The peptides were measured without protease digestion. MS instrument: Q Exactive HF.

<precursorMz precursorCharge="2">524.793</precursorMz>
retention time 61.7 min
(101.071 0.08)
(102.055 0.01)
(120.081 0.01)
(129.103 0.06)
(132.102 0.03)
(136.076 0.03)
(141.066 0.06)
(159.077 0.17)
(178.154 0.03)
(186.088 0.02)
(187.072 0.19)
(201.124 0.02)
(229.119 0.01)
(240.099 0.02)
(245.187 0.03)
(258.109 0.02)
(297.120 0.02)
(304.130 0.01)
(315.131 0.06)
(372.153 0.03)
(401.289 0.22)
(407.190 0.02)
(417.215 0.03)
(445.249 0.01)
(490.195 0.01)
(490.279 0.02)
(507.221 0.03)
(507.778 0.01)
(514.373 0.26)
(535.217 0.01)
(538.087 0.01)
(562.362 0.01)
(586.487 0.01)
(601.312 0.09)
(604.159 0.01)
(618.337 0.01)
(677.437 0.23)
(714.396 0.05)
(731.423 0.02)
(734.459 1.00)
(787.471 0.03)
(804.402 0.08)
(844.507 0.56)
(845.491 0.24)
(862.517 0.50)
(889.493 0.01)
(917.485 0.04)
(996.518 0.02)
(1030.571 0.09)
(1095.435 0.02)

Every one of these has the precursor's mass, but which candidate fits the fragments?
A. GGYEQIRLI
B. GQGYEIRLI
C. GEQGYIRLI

It's C: GEQGYIRLI. Matches among the b and y ions: 7 for A, 8 for B and 13 for C.

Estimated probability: 0.99
What each peak is:
101.071  immonium Q
102.055  immonium E
132.102  y1
136.076  immonium Y
159.077  a2
186.088  int QG
187.072  b2
240.099  int EQ-H2O
245.187  y2
258.109  int EQ
297.120  b3-H2O
315.131  b3
372.153  b4
401.289  y3
490.279  int GYIR
507.221  a5
514.373  y4
535.217  b5
677.437  y5
734.459  y6
804.402  b7
845.491  y7-NH3
862.517  y7
889.493  a8
917.485  b8